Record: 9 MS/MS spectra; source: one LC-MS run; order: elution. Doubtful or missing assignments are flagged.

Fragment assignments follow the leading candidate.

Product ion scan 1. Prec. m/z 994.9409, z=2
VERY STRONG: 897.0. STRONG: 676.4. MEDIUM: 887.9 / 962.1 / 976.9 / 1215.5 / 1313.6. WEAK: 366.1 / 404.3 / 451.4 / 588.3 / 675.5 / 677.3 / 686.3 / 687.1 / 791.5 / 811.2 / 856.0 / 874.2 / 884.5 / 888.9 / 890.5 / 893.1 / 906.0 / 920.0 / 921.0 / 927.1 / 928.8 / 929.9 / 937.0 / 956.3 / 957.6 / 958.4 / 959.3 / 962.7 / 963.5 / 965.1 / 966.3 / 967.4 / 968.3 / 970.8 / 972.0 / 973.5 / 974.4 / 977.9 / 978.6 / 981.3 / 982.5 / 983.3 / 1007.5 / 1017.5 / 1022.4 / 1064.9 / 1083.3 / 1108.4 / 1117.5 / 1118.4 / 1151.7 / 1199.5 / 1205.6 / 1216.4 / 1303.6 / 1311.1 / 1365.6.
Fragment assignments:
  451.4 y1 +K[+304.2071]
  676.4 y3 +PQ
  791.5 y4 +D
  1007.5 y6 +SE
  1303.6 y8 +S[+79.9663]E
  404.3 b1 +[+304.2071]-V
  686.3 b3 +S[+79.9663]D
  982.5 b5 +S[+79.9663]E
  1313.6 b8 +SED
  1205.6 y8-H3PO4
  588.3 b3-H3PO4
  884.5 b5-H3PO4
  1215.5 b8-H3PO4
  677.3 y3+i
  1216.4 b8-H3PO4+i
Peptide call: [+304.2071]-VS[+79.9663]DS[+79.9663]ESEDPQK[+304.2071]
P(correct): 65%
Alternative assignments: [+304.2071]-VS[+79.9663]DSES[+79.9663]EDPQK[+304.2071] - 30%
Protein match: Protein IWS1 homolog (Iws1, Q8C1D8)

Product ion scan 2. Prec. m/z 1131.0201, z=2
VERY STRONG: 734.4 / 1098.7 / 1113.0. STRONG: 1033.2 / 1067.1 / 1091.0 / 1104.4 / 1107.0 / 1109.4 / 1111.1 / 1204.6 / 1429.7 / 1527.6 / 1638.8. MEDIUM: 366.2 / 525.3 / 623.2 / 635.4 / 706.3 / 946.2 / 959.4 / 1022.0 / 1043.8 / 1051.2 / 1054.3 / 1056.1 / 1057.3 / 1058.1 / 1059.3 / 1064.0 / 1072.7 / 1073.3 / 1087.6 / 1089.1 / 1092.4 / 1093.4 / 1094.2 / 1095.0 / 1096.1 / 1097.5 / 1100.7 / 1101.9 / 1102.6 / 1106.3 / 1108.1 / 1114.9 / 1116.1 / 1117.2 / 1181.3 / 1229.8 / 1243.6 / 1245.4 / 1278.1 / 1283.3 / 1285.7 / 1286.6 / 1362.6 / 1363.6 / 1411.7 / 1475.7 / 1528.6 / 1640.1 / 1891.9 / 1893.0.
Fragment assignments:
  623.2 y5
  1057.3 y9
  1527.6 y13
  635.4 b4
  734.4 b5 +V
  1204.6 b9
  1362.6 b11 +TG
  1475.7 b12 +L
  1638.8 b13 +Y
  525.3 y5-H3PO4
  959.4 y9-H3PO4
  1429.7 y13-H3PO4
  1891.9 b16-H3PO4
  706.3 a5
  1893.0 b16-H3PO4+i
Peptide call: [+304.2071]-GESGVPEEDTGLYPSS[+79.9663]PR
P(correct): 80%
Alternative assignments: [+304.2071]-GESGVPEEDTGLYPS[+79.9663]SPR - 10%
Protein match: LysM and putative peptidoglycan-binding domain-containing protein 1 (Lysmd1, Q9D0E3)

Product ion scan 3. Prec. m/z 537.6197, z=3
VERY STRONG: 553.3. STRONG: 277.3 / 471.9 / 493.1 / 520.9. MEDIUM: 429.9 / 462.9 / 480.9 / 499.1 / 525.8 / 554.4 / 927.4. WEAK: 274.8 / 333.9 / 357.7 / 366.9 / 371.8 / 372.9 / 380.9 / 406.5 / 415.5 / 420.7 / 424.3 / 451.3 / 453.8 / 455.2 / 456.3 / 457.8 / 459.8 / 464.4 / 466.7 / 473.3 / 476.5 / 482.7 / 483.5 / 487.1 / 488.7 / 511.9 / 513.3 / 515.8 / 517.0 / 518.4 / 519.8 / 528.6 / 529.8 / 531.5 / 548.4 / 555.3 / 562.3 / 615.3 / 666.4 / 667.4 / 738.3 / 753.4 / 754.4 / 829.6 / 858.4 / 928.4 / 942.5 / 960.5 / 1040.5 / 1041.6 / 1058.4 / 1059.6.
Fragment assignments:
  456.3 y4
  553.3 y5 +P
  277.3 y5^2
  666.4 y6 +L
  333.9 y6^2
  753.4 y7 +S
  476.5 y9^2 +PT
  493.1 b2 +[+304.2071]-TS
  858.4 b5 +S[+79.9663]PT
  429.9 b5^2
  473.3 b6^2 +S
  1058.4 b7 +L
  562.3 b3-H3PO4
  927.4 b6-H2O
  424.3 b6-H3PO4^2
  960.5 b7-H3PO4
  1040.5 b7-H2O
  480.9 b7-H3PO4^2
  520.9 b7-H2O^2
  554.4 y5+i
  667.4 y6+i
  754.4 y7+i
  928.4 b6-H2O+i
  1041.6 b7-H2O+i
  1059.6 b7+i
Peptide call: [+304.2071]-TSS[+79.9663]PTSLPPLAR
P(correct): 70%
Alternative assignments: [+304.2071]-TS[+79.9663]SPTSLPPLAR - 25%
Protein match: Eukaryotic translation initiation factor 4 gamma 3 (Eif4g3, Q80XI3)

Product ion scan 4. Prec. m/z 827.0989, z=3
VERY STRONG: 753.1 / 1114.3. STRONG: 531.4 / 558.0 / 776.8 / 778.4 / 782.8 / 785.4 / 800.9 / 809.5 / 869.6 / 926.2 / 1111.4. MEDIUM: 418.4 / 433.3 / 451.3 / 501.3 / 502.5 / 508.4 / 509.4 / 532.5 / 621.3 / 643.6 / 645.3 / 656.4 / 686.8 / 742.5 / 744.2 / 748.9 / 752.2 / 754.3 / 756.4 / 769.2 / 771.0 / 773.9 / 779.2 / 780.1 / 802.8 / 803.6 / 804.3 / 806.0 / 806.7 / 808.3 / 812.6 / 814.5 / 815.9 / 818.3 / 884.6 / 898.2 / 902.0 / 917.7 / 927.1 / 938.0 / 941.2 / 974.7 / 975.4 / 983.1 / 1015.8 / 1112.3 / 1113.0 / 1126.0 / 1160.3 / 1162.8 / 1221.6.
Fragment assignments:
  451.3 y1 +K[+304.2071]
  508.4 y2 +G
  645.3 y3 +H
  1114.3 y7
  558.0 y7^2
  418.4 b1 +[+304.2071]-L
  531.4 b2 +I
  433.3 y1-H2O
  926.2 y16-H3PO4^2 or y15^2
  509.4 y2+i
  532.5 b2+i
Peptide call: [+304.2071]-LIPITGGNAGS[+79.9663]PEDQHGK[+304.2071]
P(correct): 60%
Alternative assignments: [+304.2071]-LIPIT[+79.9663]GGNAGSPEDQHGK[+304.2071] - 35%
Protein match: Protein TASOR (Tasor, Q69ZR9)

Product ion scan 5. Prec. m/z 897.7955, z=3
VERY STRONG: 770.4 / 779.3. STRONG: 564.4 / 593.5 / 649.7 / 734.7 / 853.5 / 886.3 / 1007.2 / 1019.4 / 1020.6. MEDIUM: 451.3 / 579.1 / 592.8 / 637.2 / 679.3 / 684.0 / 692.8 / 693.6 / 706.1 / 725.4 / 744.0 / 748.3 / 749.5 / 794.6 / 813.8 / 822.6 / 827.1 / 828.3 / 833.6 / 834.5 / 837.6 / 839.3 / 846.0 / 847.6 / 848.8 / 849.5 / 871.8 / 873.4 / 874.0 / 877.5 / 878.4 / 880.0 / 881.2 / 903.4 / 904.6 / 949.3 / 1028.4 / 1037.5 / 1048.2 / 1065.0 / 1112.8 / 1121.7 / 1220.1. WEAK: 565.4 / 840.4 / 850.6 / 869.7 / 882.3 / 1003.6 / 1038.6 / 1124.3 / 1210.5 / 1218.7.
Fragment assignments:
  451.3 y1 +K[+304.2071]
  564.4 y2 +L
  679.3 y3 +D
  794.6 y4 +D
  649.7 b10^2
  692.8 b11^2 +S
  779.3 b13^2 +TA
  822.6 b14^2 +S
  1007.2 b17^2 +S[+79.9663]SD
  1037.5 y7-H3PO4
  903.4 b6 or y15-H3PO4^2
  565.4 y2+i
  1038.6 y7-H3PO4+i
Peptide call: [+304.2071]-GSIILDSGHLSTASS[+79.9663]SDDLK[+304.2071]
P(correct): 45%
Alternative assignments: [+304.2071]-GSIILDSGHLSTASSS[+79.9663]DDLK[+304.2071] - 20%; [+304.2071]-GSIILDSGHLSTAS[+79.9663]SSDDLK[+304.2071] - 20%; [+304.2071]-GSIILDSGHLS[+79.9663]TASSSDDLK[+304.2071] - 5%
Protein match: Unconventional myosin-XVIIIa (Myo18a, Q9JMH9)

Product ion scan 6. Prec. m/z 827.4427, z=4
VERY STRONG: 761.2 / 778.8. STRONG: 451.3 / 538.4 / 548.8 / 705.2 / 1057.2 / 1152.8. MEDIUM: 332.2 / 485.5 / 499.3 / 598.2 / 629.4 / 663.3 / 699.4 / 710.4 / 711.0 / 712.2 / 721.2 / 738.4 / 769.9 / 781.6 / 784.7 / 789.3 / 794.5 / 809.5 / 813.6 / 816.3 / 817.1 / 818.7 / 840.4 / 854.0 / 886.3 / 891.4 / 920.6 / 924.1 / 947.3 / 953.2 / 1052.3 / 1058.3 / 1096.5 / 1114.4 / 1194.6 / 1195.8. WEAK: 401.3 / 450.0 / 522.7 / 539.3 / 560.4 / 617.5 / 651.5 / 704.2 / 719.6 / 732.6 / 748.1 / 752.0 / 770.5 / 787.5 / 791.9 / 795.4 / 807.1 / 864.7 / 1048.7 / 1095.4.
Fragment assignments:
  451.3 y1 +K[+304.2071]
  538.4 y2 +S
  651.5 y3 +L
  1057.2 y16^2
  705.2 y16^3
  1095.4 b8
  1194.6 b9 +V
  1096.5 b9-H3PO4
  854.0 b14^2 or b15-H3PO4^2
  539.3 y2+i
Peptide call: [+304.2071]-TSAAS[+79.9663]PPVVPSAEQPRPIVEEELSK[+304.2071]
P(correct): 40%
Alternative assignments: [+304.2071]-TS[+79.9663]AASPPVVPSAEQPRPIVEEELSK[+304.2071] - 30%; [+304.2071]-T[+79.9663]SAASPPVVPSAEQPRPIVEEELSK[+304.2071] - 15%
Protein match: Protein phosphatase inhibitor 2 (Ppp1r2, Q9DCL8)

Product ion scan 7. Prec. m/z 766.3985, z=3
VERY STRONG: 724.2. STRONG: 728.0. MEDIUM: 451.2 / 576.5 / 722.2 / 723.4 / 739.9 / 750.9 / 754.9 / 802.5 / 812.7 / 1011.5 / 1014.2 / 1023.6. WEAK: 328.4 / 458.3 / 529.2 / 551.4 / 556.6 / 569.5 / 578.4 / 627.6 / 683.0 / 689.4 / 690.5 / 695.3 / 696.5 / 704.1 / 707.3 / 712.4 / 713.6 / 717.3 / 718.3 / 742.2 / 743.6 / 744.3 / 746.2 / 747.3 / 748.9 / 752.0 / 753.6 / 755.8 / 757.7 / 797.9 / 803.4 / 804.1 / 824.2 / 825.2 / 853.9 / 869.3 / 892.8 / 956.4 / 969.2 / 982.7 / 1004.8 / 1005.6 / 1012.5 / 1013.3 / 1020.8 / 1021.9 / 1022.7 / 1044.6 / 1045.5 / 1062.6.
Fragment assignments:
  529.2 y4
  696.5 y5 +S[+79.9663]
  576.5 b3 +[+304.2071]-GVD
  689.4 b4 +L
  802.5 b5 +L
  1044.6 b7 +LE
  551.4 b8^2 +G
  578.4 y11-H3PO4^2
  812.7 y15-H3PO4^2
  803.4 b5+i
  1045.5 b7+i
Peptide call: [+304.2071]-GVDLLLEGVQGESS[+79.9663]PTRR
P(correct): 65%
Alternative assignments: [+304.2071]-GVDLLLEGVQGES[+79.9663]SPTRR - 15%; [+304.2071]-GVDLLLEGVQGESSPT[+79.9663]RR - 5%
Protein match: Ribosomal protein S6 kinase delta-1 (Rps6kc1, Q8BLK9)

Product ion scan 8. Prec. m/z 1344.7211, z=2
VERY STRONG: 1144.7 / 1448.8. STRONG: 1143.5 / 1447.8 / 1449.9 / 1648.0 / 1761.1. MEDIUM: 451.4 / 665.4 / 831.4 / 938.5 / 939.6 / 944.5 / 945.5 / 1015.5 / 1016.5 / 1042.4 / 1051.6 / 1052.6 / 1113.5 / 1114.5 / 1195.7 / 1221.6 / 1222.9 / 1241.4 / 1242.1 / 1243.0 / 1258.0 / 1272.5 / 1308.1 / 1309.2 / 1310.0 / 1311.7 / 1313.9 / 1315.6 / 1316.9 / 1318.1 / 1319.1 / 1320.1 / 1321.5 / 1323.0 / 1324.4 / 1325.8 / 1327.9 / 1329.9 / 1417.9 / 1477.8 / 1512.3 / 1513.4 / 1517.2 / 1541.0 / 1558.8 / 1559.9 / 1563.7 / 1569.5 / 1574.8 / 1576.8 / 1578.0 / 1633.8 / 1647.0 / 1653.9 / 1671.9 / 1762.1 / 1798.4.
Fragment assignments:
  451.4 y1 +K[+304.2071]
  665.4 y3 +TL
  938.5 y6 +GTD
  1051.6 y7 +L
  1221.6 y9 +GL
  1447.8 y11 +PE
  1647.0 y13 +AQ
  1042.4 b7
  1113.5 b8 +A
  1241.4 b9 +Q
  1558.8 y12-NH3
  831.4 b6-H3PO4
  944.5 b7-H3PO4
  1015.5 b8-H3PO4
  1143.5 b9-H3PO4
  945.5 b7-H3PO4+i
  1114.5 b8+i
Peptide call: [+304.2071]-SVS[+79.9663]EAALAQPEGLLGTDTLK[+304.2071]
P(correct): 55%
Alternative assignments: [+304.2071]-S[+79.9663]VSEAALAQPEGLLGTDTLK[+304.2071] - 45%
Protein match: Hormone-sensitive lipase (Lipe, P54310)

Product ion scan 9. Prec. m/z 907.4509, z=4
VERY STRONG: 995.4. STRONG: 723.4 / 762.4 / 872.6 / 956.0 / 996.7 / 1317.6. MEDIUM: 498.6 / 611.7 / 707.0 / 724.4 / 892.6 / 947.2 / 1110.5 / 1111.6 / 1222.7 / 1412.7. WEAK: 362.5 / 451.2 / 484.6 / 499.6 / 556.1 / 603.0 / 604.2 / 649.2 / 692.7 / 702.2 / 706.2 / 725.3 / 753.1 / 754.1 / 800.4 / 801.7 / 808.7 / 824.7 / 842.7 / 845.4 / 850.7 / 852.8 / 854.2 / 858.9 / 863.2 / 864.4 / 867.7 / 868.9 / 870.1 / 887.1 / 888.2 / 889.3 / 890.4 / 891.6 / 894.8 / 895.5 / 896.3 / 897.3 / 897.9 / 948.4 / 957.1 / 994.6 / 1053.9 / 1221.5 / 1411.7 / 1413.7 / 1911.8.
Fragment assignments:
  723.4 y7
  362.5 y7^2
  1221.5 y12
  611.7 y12^2
  762.4 y15^2 +PGF
  702.2 b3 +[+304.2071]-SET[+79.9663]
  896.3 b5 +PP
  604.2 b3-H3PO4
  994.6 b7-H3PO4
  498.6 y10^2 or b6^2
  995.4 y10 or b6
  724.4 y7+i
  897.3 b5+i
Peptide call: [+304.2071]-SET[+79.9663]PPVPPPPPYLANYPGFPENGTPGPPISR
P(correct): 65%
Alternative assignments: [+304.2071]-S[+79.9663]ETPPVPPPPPYLANYPGFPENGTPGPPISR - 25%
Protein match: Protein PRRC2A (Prrc2a, Q7TSC1)

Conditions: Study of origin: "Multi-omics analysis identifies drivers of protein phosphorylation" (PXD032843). The sample was obtained from Mus musculus. Conditions of this sample: strain: Collaborative Cross strains (mixed in multiplex); material: kidney; treatment: fasted 6 hours; extract: Fe-NTA phosphopeptide enrichment; multiplexed samples: male and female mice of 58 Collaborative Cross strains plus pooled reference. Cleaved with trypsin. Peptide fragmentation: CID. Fragments were measured at unit resolution, so match them within 0.5 m/z.